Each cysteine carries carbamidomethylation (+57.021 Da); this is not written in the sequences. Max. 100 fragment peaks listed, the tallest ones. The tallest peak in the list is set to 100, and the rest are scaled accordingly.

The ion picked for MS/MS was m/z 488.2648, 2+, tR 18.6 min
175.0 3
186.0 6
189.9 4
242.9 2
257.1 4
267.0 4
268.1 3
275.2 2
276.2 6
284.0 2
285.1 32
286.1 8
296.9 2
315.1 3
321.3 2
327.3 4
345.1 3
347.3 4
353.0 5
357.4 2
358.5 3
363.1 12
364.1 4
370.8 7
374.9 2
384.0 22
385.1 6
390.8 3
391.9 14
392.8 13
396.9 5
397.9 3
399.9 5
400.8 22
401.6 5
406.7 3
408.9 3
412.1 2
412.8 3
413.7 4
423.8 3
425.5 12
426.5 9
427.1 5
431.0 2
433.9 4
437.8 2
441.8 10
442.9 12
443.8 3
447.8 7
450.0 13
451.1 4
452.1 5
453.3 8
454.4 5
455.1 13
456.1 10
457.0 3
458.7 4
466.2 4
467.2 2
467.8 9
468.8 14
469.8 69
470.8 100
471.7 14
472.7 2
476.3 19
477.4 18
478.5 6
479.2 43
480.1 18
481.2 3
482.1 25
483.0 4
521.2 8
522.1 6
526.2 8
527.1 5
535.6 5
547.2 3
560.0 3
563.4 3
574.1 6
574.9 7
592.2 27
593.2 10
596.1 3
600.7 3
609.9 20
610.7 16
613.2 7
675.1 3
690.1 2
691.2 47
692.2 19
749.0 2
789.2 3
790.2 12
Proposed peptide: NAVVAASSTR (99%)
Modifications: none; Chemical formula: C39H70N14O15; Monoisotopic mass: 974.5145 Da; Error: +0.6 ppm; Order not fixed by the main ion series: N1-A2, S8-T9
Fragment matches: y7 = 691.2, p-H2O++ = 479.2, b3 = 285.1, y6 = 592.2, b4 = 384.0, y7 M+1 = 692.2, y4 = 450.0, b5 = 455.1, y8 = 790.2, y3 = 363.1, y6 M+1 = 593.2, b6 = 526.2, y5 = 521.2, b7 = 613.2, b2 = 186.0, y6-H2O = 574.1, b4 M+1 = 385.1, a3 = 257.1, y4 M+1 = 451.1, b3-H2O = 267.0, y1 = 175.0, b7-NH3 = 596.1

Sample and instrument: Peptides were produced with trypsin as the protease. The fragmentation method was CID. Fragment tolerance: 0.5 m/z.